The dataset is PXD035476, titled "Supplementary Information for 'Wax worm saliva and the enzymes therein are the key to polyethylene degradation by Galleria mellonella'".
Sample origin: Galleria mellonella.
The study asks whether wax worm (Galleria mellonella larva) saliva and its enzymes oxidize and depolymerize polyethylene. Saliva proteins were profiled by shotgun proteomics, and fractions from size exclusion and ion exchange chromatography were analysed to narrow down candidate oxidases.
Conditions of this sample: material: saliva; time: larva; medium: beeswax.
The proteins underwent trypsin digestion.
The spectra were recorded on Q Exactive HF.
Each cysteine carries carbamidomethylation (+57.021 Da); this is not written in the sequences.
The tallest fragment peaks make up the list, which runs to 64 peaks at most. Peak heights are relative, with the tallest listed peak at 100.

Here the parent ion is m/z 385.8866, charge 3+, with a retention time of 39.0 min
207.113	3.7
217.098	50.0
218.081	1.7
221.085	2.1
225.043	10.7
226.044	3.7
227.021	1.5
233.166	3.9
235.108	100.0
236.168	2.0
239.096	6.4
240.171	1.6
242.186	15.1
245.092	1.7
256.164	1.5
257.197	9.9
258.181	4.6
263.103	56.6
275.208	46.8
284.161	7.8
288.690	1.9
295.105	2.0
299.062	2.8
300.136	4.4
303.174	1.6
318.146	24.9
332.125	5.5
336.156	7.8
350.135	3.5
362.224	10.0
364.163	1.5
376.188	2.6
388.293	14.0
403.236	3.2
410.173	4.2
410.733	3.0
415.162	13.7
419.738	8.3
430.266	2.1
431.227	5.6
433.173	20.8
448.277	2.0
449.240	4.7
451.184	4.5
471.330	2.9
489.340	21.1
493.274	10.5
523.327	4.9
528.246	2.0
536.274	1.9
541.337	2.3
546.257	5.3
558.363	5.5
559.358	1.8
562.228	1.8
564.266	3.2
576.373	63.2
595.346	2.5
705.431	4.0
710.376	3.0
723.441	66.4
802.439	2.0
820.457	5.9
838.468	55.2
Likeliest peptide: GLFDFSTIKK (confidence 0.99)
Elemental formula: C55H86N12O15; Calculated mass: 1154.6336 Da; Precursor mass error: +3.8 ppm; Matched intensity: 83%
Assignments:
207.113	3.7 <int(FS-CO)>
217.098	50.0 <int(FS-H2O)>
218.081	1.7 <unassigned>
221.085	2.1 <unassigned>
225.043	10.7 <unassigned>
226.044	3.7 <unassigned>
227.021	1.5 <unassigned>
233.166	3.9 <unassigned>
235.108	100.0 <int(FS)>
236.168	2.0 <y4-H2O^2>
239.096	6.4 <unassigned>
240.171	1.6 <unassigned>
242.186	15.1 <int(IK)>
245.092	1.7 <unassigned>
256.164	1.5 <unassigned>
257.197	9.9 <y2-H2O>
258.181	4.6 <y2-NH3>
263.103	56.6 <int(FD)>
275.208	46.8 <y2>
284.161	7.8 <unassigned>
288.690	1.9 <y5^2>
295.105	2.0 <unassigned>
299.062	2.8 <unassigned>
300.136	4.4 <unassigned>
303.174	1.6 <unassigned>
318.146	24.9 <int(FST-H2O)>
332.125	5.5 <int(DFS-H2O)>
336.156	7.8 <int(FST)>
350.135	3.5 <int(DFS)>
362.224	10.0 <y6^2>
364.163	1.5 <unassigned>
376.188	2.6 <int(LFD)>
388.293	14.0 <y3>
403.236	3.2 <unassigned>
410.173	4.2 <int(FDF)>
410.733	3.0 <y7-H2O^2>
415.162	13.7 <unassigned>
419.738	8.3 <y7^2>
430.266	2.1 <int(STIK)>
431.227	5.6 <unassigned>
433.173	20.8 <unassigned>
448.277	2.0 <unassigned>
449.240	4.7 <int(FSTI)>
451.184	4.5 <int(DFST)>
471.330	2.9 <y4-H2O>
489.340	21.1 <y4>
493.274	10.5 <y8^2>
523.327	4.9 <unassigned>
528.246	2.0 <unassigned>
536.274	1.9 <unassigned>
541.337	2.3 <unassigned>
546.257	5.3 <unassigned>
558.363	5.5 <y5-H2O>
559.358	1.8 <unassigned>
562.228	1.8 <unassigned>
564.266	3.2 <unassigned>
576.373	63.2 <y5>
595.346	2.5 <unassigned>
705.431	4.0 <y6-H2O>
710.376	3.0 <unassigned>
723.441	66.4 <y6>
802.439	2.0 <unassigned>
820.457	5.9 <y7-H2O>
838.468	55.2 <y7>